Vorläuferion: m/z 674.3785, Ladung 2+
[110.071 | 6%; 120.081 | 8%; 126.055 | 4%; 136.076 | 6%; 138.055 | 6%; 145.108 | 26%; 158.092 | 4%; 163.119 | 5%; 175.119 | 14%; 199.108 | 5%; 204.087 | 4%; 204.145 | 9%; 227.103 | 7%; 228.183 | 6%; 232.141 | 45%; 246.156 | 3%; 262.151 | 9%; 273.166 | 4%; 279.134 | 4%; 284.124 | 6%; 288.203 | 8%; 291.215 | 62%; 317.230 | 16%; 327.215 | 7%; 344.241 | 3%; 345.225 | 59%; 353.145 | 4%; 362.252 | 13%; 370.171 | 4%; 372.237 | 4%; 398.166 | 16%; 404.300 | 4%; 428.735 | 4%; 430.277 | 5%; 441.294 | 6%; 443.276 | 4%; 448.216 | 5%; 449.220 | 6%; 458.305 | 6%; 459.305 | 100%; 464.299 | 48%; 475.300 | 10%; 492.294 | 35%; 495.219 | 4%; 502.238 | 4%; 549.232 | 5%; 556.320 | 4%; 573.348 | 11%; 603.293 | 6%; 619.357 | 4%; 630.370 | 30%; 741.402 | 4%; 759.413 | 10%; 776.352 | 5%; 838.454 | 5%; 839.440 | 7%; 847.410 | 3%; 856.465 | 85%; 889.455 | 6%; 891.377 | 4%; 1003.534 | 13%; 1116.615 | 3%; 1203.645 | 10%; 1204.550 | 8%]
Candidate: (itraq4)-SLFPEGNPAK(itraq4) (confidence 0.99)
Modifications: an iTRAQ 4-plex tag on the N-terminus and an iTRAQ 4-plex tag on K10; Calculated monoisotopic mass: 1346.7438 Da; Mass error: -1.0 ppm; Share of listed intensity explained: 78%; Neutral mass: 1346.742 Da
Fragment ions:
120.081 immonium F
145.108 intact tag
199.108 internal-PE-CO
204.145 a1
227.103 internal-PE
232.141 b1
284.124 internal-PEG
291.215 y1
317.230 a2
327.215 b2-H2O
344.241 y2-H2O
345.225 b2
362.252 y2
398.166 internal-PEGN
428.735 y7^2
441.294 y3-H2O
459.305 y3
464.299 a3
492.294 b3
495.219 internal-PEGNP
556.320 y4-NH3
573.348 y4
630.370 y5
741.402 y6-H2O
759.413 y6
838.454 y7-H2O
839.440 y7-NH3
856.465 y7
889.455 b7
1003.534 y8
1116.615 y9

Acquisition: Source organism: Mus musculus. Sample conditions: material: sperm; itraq mix: Cmtm4 knockout and wild type. Proteins were digested with trypsin. The mass spectrometer was Q Exactive.